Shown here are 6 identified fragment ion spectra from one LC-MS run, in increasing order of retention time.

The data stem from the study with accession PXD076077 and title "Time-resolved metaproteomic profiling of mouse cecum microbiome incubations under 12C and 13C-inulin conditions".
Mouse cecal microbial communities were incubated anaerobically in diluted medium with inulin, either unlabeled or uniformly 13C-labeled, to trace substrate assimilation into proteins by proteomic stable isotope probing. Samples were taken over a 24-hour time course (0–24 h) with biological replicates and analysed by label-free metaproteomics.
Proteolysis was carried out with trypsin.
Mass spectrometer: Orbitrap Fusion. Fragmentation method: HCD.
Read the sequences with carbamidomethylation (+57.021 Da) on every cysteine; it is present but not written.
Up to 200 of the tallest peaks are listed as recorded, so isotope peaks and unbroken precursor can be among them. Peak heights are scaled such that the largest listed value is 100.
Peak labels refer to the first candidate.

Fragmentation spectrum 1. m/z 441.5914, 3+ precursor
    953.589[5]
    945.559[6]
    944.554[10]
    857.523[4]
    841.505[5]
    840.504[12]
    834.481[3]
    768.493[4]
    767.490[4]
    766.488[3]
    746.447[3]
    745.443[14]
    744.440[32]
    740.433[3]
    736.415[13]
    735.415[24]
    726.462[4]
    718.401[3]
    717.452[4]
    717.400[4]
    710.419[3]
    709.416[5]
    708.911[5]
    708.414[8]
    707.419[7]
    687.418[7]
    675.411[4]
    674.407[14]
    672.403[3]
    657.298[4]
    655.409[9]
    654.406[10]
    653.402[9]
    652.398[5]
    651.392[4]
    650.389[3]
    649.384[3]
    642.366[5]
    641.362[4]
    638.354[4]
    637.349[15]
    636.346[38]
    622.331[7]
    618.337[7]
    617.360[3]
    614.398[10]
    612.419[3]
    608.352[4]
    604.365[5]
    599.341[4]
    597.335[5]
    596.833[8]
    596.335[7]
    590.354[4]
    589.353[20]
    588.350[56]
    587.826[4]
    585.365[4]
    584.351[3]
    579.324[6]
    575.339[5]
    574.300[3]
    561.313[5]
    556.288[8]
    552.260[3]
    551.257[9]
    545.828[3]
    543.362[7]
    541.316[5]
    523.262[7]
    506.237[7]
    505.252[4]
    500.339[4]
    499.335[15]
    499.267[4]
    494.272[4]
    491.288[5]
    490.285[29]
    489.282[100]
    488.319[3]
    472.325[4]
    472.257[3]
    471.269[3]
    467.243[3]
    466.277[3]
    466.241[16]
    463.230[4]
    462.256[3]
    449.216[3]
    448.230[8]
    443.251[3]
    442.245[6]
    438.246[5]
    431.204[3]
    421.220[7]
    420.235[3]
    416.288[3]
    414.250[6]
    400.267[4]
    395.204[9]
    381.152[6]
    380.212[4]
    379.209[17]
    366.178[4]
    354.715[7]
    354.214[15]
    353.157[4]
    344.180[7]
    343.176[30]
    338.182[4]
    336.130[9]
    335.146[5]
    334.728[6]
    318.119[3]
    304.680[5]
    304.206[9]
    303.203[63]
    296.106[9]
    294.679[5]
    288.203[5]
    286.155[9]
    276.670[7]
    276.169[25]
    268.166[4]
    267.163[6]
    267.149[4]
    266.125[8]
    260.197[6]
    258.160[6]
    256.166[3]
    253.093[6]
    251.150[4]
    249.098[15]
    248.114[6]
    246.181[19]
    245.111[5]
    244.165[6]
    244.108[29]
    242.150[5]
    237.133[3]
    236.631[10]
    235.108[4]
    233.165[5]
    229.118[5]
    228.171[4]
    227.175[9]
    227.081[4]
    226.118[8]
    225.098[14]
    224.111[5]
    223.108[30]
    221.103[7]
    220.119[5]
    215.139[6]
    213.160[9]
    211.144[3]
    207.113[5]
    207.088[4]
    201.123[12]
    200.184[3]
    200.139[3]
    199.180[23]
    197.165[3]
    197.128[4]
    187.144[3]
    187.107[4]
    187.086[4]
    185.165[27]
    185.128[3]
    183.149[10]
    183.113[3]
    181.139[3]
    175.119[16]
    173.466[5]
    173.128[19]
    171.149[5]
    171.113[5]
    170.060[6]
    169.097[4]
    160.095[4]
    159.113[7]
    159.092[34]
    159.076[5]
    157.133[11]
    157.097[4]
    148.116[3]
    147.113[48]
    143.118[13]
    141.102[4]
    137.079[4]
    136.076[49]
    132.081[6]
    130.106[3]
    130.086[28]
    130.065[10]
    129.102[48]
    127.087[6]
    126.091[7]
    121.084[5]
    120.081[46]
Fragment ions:
  489.282 y4
  303.203 y3
  588.350 y5
  129.102 y1-H2O
  147.113 y1
  636.346 b6
  159.092 imm(W)
  744.440 y7
  343.176 int(VWG)
  244.108 int(WG)
  490.285 y4 isotope
  130.086 y1-NH3
  735.415 b7
  589.353 y5 isotope
  173.128 int(SL-CO)
  246.181 y2
  379.209 b3
  466.241 b4
  637.349 b6 isotope
  225.098 int(HS)
  745.443 y7 isotope
  736.415 b7 isotope
  143.118 int(LG-CO)
  201.123 int(SL)
  840.504 y8-NH3
  944.554 y9
  236.631 y4-NH3++
  304.206 y3 isotope
  286.155 int(VW)
  395.204 int(HSLG)
  448.230 b4-H2O
  266.125 int(QH)
  596.833 y11-NH3++
  596.335 y11-H2O++
  687.418 y6
  618.337 b6-H2O
  707.419 a7
  344.180 int(VWG) isotope
  442.245 int(GVVW)
  258.160 int(VW-CO)
  579.324 b5
  945.559 y9 isotope
  171.113 int(LG)
  491.288 y4 2nd isotope
  841.505 y8-NH3 isotope
  561.313 b5-H2O
  242.150 b2
  335.146 int(QHS-H2O)
  438.246 a4
  541.316 y10++
  597.335 y11-NH3++ isotope
  245.111 int(WG) isotope
  294.679 y5++
  857.523 y8
  590.354 y5 2nd isotope
  608.352 a6
  380.212 b3 isotope
  353.157 int(QHS)
  338.182 int(HSL)
  160.095 imm(W) isotope
  638.354 b6 2nd isotope
  207.088 int(HS-H2O)
  717.400 b7-H2O
  157.097 int(GV)
  228.171 y2-H2O
  472.257 y4-NH3
  237.133 y4-NH3++ isotope
  467.243 b4 isotope
  148.116 y1 isotope
  130.106 y1-H2O isotope
  471.269 y4-H2O
  746.447 y7 2nd isotope
  718.401 b7-H2O isotope
  443.251 int(GVVW) isotope
  834.481 b8
  256.166 int(GVV)
  449.216 b4-NH3
  183.113 int(SL-H2O)
Peptide: IQHSLGVVWGVK - confident, 99%
Bond coverage: 10 of 11
Order not fixed by the main ion series: I1-Q2

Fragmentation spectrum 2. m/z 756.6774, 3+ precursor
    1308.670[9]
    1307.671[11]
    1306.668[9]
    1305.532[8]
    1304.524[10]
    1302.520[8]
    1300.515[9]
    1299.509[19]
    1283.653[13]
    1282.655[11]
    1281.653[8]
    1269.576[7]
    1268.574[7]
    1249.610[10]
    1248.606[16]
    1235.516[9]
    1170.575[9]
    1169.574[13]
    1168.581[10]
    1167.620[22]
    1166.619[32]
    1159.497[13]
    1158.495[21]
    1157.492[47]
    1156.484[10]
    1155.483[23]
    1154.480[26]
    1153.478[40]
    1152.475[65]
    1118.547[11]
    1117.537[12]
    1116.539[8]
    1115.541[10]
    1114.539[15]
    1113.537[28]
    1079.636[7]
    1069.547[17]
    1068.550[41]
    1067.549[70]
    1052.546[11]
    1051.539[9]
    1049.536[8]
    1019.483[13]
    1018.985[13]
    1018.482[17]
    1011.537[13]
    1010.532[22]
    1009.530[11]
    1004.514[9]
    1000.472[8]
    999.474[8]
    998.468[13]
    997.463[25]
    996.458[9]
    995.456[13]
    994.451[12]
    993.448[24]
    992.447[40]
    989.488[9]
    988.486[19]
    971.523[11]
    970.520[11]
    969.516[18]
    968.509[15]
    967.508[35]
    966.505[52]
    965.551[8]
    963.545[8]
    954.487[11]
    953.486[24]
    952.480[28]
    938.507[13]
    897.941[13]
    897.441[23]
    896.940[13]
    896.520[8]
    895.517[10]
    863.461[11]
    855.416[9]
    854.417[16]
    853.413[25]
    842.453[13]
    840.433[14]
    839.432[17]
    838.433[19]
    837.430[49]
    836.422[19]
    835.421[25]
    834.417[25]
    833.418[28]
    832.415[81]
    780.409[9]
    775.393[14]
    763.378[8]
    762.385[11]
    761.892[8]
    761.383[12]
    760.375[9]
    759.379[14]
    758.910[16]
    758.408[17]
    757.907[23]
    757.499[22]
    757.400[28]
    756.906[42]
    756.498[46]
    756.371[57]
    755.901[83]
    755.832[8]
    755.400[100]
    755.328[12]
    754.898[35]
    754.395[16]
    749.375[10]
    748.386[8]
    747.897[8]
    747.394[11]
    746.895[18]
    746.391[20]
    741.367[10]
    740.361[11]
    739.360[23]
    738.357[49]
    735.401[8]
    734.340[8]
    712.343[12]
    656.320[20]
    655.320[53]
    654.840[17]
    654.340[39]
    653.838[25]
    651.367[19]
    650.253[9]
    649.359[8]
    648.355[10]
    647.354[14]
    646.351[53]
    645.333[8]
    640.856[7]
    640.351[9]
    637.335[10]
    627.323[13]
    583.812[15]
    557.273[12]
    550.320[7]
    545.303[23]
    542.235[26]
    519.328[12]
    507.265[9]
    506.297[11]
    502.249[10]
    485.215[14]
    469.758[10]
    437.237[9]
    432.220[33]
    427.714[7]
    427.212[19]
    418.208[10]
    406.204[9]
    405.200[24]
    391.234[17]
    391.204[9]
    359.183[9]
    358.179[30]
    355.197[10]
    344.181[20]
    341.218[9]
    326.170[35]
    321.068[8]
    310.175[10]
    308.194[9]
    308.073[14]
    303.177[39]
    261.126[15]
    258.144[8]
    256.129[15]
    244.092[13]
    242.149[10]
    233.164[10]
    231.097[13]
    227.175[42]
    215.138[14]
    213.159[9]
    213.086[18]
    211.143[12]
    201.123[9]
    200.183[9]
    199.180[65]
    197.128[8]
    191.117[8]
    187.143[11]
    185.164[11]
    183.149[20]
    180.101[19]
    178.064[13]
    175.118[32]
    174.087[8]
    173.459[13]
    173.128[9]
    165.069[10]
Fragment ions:
  832.415 y7
  1152.475 y9
  655.320 b6
  646.351 y5
  966.505 b9
  738.357 b7-H2O
  1153.478 y9 isotope
  992.447 y8
  303.177 y2
  967.508 b9 isotope
  326.170 int(ETL-H2O)
  432.220 y3
  175.118 y1
  358.179 int(PIM[Oxidation])
  1113.537 b10
  833.418 y7 isotope
  1154.480 y9 2nd isotope
  542.235 b5
  834.417 y7 2nd isotope
  835.421 y7 3rd isotope
  853.413 b8
  993.448 y8 isotope
  545.303 y4
  1155.483 y9 3rd isotope
  739.360 b7-H2O isotope
  656.320 b6 isotope
  344.181 int(ETL)
  1299.509 y10
  427.212 b8++
  969.516 b9 3rd isotope
  854.417 b8 isotope
  968.509 b9 2nd isotope
  1114.539 b10 isotope
  647.354 y5 isotope
  775.393 y6
  485.215 b4
  938.507 a9
  627.323 a6
  995.456 y8 3rd isotope
  994.451 y8 2nd isotope
  557.273 b10++
  740.361 b7-H2O 2nd isotope
  648.355 y5 2nd isotope
  741.367 b7-H2O 3rd isotope
  1115.541 b10 2nd isotope
  418.208 b8-H2O++
  1235.516 y10-CH4SO
  650.253 y10++
  359.183 int(PIM[Oxidation]) isotope
  855.416 b8 2nd isotope
  1300.515 y10 isotope
  734.340 precursor-CH4SO+++
  1049.536 b10-CH4SO
  649.359 y5 3rd isotope
  191.117 a2
  1116.539 b10 3rd isotope
  427.714 b8++ isotope
Peptide: AFEHGITPIM[Oxidation]CCGETLEQR as its M+3 isotope - confident, 99%
Bond coverage: 14 of 18
Order not fixed by the main ion series: A1-H4, T7-P8

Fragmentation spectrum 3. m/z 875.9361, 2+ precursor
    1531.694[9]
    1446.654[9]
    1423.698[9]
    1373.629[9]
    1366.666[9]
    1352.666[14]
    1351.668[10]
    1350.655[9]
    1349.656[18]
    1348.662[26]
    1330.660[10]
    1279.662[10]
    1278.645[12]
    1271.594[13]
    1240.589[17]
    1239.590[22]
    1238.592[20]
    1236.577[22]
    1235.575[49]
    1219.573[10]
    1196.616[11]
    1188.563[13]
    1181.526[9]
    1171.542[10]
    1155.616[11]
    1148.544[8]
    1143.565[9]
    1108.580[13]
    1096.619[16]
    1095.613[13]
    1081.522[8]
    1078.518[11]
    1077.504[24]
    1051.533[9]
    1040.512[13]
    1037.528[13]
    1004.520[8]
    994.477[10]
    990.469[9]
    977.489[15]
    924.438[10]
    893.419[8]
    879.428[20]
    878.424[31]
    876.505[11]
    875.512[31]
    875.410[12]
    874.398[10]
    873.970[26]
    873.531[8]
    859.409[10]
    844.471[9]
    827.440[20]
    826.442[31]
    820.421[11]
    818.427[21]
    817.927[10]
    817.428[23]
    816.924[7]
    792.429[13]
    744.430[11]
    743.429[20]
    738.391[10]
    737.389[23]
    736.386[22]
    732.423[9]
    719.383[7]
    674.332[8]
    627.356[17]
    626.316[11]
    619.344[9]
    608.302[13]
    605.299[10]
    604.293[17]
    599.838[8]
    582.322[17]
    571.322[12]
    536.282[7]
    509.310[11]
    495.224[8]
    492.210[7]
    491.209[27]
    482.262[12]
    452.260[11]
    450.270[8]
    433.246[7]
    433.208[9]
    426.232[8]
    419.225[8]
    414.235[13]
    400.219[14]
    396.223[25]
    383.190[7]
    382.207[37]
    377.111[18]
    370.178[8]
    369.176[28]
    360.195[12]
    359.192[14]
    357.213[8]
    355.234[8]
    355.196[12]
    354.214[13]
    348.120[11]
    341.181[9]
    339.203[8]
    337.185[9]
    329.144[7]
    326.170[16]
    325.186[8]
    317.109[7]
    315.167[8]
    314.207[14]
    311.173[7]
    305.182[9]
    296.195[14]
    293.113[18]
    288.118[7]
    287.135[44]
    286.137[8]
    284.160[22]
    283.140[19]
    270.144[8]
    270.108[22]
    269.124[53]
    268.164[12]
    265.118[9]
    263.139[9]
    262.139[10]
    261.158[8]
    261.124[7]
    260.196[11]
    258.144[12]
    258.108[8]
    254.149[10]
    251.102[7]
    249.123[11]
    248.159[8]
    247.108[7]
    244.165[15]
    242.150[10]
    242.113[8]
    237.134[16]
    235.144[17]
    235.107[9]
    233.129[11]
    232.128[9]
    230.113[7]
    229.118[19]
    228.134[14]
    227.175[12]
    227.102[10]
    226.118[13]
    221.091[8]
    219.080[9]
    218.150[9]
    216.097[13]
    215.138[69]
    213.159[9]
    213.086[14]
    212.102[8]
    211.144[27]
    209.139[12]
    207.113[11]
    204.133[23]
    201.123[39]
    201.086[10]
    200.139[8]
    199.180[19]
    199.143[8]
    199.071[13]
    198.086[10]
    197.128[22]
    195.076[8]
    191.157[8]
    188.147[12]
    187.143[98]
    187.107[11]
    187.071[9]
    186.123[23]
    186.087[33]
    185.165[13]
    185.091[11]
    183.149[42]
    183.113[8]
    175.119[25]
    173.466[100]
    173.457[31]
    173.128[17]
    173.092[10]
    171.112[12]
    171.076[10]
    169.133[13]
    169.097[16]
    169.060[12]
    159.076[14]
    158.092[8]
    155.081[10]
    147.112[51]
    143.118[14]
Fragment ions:
  269.124 b3-H2O
  147.112 y1
  1235.575 y13
  287.135 b3
  382.207 b4-H2O
  186.087 b2
  491.209 y5
  1348.662 y14
  1077.504 y11
  270.108 b3-NH3
  1236.577 y13 isotope
  1349.656 y14 isotope
  604.293 y6
  582.322 b6-H2O
  314.207 int(IIS)
  228.134 int(LGG)
  359.192 int(ISAS)
  296.195 int(IIS-H2O)
  400.219 b4
  216.097 int(ASG)
  169.060 b2-NH3
  1351.668 y14 3rd isotope
  262.139 y2
  198.086 int(ASG-H2O)
  605.299 y6 isotope
  990.469 y10
  1350.655 y14 2nd isotope
  1148.544 y12
  158.092 a2
  383.190 b4-NH3
  492.210 y5 isotope
Peptide: GQTIISASGDTLLGGDDK as its M+3 isotope - fairly confident, 90%
Bond coverage: 11 of 17
Order not fixed by the main ion series: G1-Q2, G9-L12, G14-D16

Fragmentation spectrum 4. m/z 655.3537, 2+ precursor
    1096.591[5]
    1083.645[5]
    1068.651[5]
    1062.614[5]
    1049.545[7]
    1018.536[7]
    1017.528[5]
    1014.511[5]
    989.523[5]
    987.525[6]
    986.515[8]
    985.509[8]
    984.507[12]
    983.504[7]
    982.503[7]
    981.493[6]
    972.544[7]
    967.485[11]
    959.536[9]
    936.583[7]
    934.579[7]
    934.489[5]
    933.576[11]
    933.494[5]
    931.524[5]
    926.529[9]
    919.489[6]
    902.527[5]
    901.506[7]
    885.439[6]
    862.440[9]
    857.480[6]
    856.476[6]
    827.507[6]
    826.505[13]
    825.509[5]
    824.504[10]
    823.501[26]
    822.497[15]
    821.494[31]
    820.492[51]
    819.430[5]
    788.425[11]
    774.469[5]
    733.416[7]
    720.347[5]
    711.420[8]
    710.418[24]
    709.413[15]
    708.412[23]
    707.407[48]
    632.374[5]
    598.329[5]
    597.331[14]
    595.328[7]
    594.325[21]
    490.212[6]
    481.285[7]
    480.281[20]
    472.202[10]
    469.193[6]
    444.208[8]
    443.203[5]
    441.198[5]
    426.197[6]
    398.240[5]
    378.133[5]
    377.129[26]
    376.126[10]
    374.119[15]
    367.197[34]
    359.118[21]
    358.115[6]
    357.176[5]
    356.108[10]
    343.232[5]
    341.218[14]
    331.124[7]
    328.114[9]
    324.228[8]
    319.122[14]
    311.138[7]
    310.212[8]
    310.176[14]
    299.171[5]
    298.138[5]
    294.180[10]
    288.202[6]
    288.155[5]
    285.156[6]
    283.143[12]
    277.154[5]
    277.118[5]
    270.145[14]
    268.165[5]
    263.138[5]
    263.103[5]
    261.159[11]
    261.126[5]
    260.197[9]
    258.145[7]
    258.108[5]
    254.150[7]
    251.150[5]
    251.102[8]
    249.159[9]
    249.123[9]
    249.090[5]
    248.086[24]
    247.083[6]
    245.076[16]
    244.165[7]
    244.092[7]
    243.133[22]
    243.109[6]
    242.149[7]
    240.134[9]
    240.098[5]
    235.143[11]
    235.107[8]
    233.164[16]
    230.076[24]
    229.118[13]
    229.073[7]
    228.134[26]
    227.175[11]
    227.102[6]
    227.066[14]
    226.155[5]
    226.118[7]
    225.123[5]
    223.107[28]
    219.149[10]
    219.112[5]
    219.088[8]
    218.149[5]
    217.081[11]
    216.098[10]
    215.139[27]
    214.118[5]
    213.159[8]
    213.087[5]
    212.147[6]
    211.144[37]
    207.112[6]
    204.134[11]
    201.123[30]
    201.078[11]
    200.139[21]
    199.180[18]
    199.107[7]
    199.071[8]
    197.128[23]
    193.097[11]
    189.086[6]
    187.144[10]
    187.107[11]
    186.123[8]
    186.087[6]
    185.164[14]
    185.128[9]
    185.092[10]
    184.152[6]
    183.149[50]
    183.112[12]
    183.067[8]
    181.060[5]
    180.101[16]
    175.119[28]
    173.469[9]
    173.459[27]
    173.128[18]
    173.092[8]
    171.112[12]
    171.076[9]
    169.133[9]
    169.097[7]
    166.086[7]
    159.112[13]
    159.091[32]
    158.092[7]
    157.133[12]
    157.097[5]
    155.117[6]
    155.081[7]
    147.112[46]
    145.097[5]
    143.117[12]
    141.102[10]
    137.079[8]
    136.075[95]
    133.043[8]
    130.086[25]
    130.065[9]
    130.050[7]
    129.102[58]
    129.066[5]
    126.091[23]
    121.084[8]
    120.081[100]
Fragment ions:
  136.075 imm(Y)
  129.102 y1-H2O
  820.492 y7
  707.407 y6
  147.112 y1
  367.197 y3
  821.494 y7 isotope
  823.501 y7 3rd isotope
  130.086 y1-NH3
  710.418 y6 3rd isotope
  708.412 y6 isotope
  594.325 y5
  480.281 y4
  245.076 b2
  822.497 y7 2nd isotope
  374.119 b3
  709.413 y6 2nd isotope
  341.218 int(ILN)
  310.176 y2
  227.066 b2-H2O
  933.576 y8
  217.081 a2
  356.108 b3-H2O
  137.079 imm(Y) isotope
  934.579 y8 isotope
  481.285 y4 isotope
  595.328 y5 isotope
  469.193 b4-H2O
  285.156 int(NIG)
  1062.614 y9
  398.240 int(LNIG)
Peptide: EDEIILNIGYK as its M+3 isotope - confident, 99%
Bond coverage: 9 of 10
Order not fixed by the main ion series: E1-D2

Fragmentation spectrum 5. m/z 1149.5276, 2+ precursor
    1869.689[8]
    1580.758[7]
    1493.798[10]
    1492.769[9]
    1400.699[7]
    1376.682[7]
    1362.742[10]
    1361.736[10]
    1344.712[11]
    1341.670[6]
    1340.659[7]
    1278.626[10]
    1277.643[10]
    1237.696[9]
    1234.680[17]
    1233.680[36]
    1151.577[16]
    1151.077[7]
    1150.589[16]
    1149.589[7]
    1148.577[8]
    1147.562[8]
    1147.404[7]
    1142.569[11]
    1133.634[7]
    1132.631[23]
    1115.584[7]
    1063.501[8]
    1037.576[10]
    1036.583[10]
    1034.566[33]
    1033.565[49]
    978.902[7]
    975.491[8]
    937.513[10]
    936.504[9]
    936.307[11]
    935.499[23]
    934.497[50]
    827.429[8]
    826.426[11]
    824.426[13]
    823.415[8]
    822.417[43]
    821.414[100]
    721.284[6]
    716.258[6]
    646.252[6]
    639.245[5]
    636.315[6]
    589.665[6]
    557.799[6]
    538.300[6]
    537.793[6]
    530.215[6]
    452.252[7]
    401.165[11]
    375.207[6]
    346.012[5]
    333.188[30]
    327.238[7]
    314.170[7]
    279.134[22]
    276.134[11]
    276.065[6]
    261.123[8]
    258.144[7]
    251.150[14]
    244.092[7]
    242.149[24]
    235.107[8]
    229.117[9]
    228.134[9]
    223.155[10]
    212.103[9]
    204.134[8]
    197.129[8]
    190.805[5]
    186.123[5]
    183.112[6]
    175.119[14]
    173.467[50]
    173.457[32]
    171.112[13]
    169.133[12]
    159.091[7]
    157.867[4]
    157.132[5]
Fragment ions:
  821.414 y7
  934.497 y8
  1033.565 y9
  822.417 y7 isotope
  1233.680 y11
  1034.566 y9 isotope
  333.188 y3
  1132.631 y10
  935.499 y8 isotope
  1234.680 y11 isotope
  175.119 y1
  171.112 int(GL)
  401.165 b4
  1344.712 y12-NH3
  936.307 b8
  1361.736 y12
  1362.742 y12 isotope
  937.513 y8 3rd isotope
  936.504 y8 2nd isotope
  1492.769 y13
  229.117 int(LD)
  261.123 int(PY)
  823.415 y7 2nd isotope
  1133.634 y10 isotope
  258.144 a3
  1147.404 b10-H2O
  276.065 int(DC)
Peptide: DGLDEDCMQTVVLPYIDSAR as its M+1 isotope - confident, 99%
Bond coverage: 10 of 19
Order not fixed by the main ion series: D1-D4, E5-C7, P14-D17, S18-A19

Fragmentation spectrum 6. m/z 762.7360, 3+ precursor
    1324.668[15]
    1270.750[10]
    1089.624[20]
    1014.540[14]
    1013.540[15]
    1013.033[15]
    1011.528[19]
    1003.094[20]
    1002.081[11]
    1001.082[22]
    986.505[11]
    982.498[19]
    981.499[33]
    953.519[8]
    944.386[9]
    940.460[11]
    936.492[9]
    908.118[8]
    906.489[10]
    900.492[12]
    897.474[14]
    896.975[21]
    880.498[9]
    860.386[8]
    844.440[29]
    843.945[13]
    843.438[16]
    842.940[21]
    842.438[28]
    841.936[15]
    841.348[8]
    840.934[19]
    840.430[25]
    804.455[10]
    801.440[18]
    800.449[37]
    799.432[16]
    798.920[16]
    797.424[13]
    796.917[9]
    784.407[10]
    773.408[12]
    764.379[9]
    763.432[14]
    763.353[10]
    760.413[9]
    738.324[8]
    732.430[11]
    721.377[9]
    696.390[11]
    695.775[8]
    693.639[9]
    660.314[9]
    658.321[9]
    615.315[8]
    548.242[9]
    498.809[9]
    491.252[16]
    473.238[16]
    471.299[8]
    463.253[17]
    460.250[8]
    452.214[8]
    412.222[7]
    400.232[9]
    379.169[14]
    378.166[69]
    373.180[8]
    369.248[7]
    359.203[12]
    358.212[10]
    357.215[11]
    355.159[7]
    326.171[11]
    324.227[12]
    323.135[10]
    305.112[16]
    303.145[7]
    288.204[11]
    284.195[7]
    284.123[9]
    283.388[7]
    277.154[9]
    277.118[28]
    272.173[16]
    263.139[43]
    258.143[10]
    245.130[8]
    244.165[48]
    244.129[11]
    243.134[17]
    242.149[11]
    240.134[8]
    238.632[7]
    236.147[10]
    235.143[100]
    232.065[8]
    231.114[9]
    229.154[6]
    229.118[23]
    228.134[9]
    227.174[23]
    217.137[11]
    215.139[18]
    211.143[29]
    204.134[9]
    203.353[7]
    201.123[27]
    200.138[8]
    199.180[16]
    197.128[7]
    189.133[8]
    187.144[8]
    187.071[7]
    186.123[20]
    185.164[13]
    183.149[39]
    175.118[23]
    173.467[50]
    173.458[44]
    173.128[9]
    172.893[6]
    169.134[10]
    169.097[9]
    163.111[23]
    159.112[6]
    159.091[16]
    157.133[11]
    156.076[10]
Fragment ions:
  235.143 a2
  378.166 b3
  244.165 y2
  263.139 b2
  981.499 y9
  844.440 y8
  840.430 y16++
  896.975 y17++
  982.498 y9 isotope
  840.934 y16++ isotope
  463.253 a4
  491.252 b4
  473.238 b4-H2O
  379.169 b3 isotope
  897.474 y17++ isotope
  797.424 y15++ isotope
  773.408 y7
  357.215 int(LSGV)
  244.129 int(SGV)
  258.143 int(LSG)
  236.147 a2 isotope
  796.917 y15++
  660.314 y6
  953.519 y18++
  240.134 int(LSG-H2O)
Peptide: YVDLLSGVIDNIHALTGEEPK as its M+3 isotope - confident, 99%
Bond coverage: 10 of 20
Order not fixed by the main ion series: Y1-V2, G7-I12, T16-E19, P20-K21